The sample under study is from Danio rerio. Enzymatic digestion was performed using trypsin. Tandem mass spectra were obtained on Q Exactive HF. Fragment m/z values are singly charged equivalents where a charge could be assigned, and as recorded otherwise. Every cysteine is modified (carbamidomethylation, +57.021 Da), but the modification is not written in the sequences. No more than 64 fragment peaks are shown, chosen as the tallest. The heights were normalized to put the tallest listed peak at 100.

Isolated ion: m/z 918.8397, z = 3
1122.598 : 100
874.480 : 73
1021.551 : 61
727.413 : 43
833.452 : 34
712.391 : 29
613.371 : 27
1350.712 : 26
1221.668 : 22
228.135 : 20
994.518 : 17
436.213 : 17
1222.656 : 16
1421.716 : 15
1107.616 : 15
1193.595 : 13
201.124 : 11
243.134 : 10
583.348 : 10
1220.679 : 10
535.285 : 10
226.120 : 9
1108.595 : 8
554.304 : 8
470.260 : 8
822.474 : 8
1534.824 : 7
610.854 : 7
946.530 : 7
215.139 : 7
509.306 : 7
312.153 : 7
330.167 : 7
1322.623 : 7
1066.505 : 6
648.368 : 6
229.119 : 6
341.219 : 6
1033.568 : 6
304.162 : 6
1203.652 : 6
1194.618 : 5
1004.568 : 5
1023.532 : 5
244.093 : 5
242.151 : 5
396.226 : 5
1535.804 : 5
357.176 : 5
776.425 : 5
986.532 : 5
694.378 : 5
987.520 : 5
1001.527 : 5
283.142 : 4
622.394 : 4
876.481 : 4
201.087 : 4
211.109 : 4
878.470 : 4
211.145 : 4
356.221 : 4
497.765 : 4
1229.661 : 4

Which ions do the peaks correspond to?
201.087 → internal-AE
201.124 → internal-VT
211.109 → b2-NH3
215.139 → internal-LE-CO
226.120 → internal-PQ
228.135 → b2
229.119 → internal-EV
242.151 → internal-QL
243.134 → internal-LE
283.142 → internal-PQG
304.162 → y2
330.167 → internal-EVT
341.219 → b3
356.221 → internal-LEL
396.226 → internal-PQGL
470.260 → b4
583.348 → b5
613.371 → y5
622.394 → internal-PQGLLL
694.378 → b6-H2O
712.391 → b6
727.413 → y6
874.480 → y7
994.518 → b9
1021.551 → y8
1107.616 → b10
1122.598 → y9
1203.652 → b11-NH3
1220.679 → b11
1221.668 → y10
1350.712 → y11
1534.824 → y13

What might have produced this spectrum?
VQLELEPQGLLLAEVTFFNPVIER (secure, 99%)

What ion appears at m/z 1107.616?
The m/z 1107.616 peak is b10, meaning the first 10 residues (VQLELEPQGL), charge 1+.

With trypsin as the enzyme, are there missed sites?
Zero missed sites.

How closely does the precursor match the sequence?
Calc. m/z 918.8407, error -1.1 ppm.

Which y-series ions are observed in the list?
y2, y5, y6, y7, y8, y9, y10, y11 and y13.